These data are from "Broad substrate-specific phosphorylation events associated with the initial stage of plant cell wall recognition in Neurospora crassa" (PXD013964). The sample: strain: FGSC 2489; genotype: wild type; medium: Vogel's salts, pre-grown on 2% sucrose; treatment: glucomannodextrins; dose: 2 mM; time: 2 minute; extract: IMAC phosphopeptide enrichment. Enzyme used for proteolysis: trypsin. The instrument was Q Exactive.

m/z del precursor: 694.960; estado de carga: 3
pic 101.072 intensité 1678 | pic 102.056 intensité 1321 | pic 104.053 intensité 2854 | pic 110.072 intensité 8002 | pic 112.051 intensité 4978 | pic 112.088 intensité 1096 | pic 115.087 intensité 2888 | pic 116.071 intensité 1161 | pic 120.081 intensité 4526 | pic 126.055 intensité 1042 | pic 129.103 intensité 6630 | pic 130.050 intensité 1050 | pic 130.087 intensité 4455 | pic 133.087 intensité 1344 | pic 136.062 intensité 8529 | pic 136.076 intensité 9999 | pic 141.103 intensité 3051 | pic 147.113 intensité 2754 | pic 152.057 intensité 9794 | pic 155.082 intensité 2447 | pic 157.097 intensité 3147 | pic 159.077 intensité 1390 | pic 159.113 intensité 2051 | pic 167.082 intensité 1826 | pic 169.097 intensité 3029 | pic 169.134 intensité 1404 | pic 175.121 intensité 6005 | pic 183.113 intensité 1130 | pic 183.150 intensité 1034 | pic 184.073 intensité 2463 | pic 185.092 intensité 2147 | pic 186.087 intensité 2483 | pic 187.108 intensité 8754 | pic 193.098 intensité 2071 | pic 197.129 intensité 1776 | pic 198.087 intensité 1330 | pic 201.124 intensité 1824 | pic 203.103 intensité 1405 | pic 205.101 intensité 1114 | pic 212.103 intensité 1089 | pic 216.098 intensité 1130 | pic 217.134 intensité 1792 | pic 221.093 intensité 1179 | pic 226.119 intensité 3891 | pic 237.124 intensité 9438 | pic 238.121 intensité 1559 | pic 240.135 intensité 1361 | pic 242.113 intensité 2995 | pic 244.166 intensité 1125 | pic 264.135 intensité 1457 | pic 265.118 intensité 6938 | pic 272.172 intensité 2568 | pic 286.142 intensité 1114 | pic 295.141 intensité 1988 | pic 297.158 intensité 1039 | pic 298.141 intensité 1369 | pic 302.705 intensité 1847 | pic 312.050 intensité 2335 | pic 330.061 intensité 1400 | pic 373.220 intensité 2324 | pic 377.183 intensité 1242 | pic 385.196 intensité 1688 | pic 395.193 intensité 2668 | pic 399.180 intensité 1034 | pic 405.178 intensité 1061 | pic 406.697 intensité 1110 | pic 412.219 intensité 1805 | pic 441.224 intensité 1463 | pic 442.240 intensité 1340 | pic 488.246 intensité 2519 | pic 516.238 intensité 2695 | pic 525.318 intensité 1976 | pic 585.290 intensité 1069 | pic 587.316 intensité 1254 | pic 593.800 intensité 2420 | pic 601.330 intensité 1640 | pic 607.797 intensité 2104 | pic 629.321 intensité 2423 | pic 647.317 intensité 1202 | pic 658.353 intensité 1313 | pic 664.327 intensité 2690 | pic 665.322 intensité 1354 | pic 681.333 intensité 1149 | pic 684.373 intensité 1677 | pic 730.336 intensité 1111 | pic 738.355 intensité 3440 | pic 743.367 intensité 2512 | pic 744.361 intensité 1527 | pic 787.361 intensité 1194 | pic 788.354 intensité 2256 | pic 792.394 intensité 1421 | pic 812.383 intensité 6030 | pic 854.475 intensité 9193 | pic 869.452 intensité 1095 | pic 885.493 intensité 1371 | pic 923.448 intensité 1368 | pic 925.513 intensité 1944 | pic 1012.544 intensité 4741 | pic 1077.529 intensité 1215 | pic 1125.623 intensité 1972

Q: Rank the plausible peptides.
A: RNNMLNS[+79.9663]PPAHFNPQS[+79.9663]V
Estimated confidence: 99%

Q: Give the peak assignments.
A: b3+ at 385.196, b4+ at 516.238, b5+ at 629.321, b6+ at 743.367, y2-H3PO4+ at 187.108, y4-H3PO4+ at 412.219, y8-H3PO4++ at 441.224, b7-H3PO4+ at 812.383, b7-H3PO4++ at 406.697, b10-H3PO4+ at 1077.529, b11-H3PO4++ at 607.797, b12-H3PO4++ at 681.333, b13-H3PO4++ at 738.355, a5+ at 601.330, internal HFN at 399.180, internal PPAHFN at 664.327, immonium Q at 101.072, immonium M at 104.053, immonium H at 110.072, immonium R-NH3 at 112.088, immonium F at 120.081

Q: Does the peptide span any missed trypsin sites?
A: 1: after R1.